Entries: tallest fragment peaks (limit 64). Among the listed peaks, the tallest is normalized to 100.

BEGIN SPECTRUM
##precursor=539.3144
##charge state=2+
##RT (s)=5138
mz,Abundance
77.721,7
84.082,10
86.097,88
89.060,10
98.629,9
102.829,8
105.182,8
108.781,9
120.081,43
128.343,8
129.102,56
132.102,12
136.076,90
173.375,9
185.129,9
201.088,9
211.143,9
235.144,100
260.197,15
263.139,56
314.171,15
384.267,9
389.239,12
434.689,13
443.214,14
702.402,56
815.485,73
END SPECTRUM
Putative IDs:
1. VYIAELEKI	confident, 99%
Mods: none
Theoretical neutral mass: 1076.6118 Da
Intensity explained: 74%
Protein match: Structural maintenance of chromosomes protein 1B (SMC1B, Q8NDV3)
Position in protein: 116-124
Observed mass: 1076.614 Da
Assigned peaks: a2 = 235.14; immonium Y = 136.08; immonium L/I = 86.10; y7 = 815.49; b2 = 263.14; y6 = 702.40; y2 = 260.20; IAE internal = 314.17; AELE internal = 443.21; y3 = 389.24; y1 = 132.10; immonium K-NH3 = 84.08; IA internal = 185.13; AE internal = 201.09

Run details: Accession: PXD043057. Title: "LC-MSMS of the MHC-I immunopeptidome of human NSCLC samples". The sample was prepared from Homo sapiens. Sample conditions: material: lung tumor tissue; clinical group: non-small cell lung carcinoma; extract: MHC class I immunoprecipitation (W6/32), eluted peptides. Sample preparation did not include digestion with a protease. The measurements were made on orbitrap.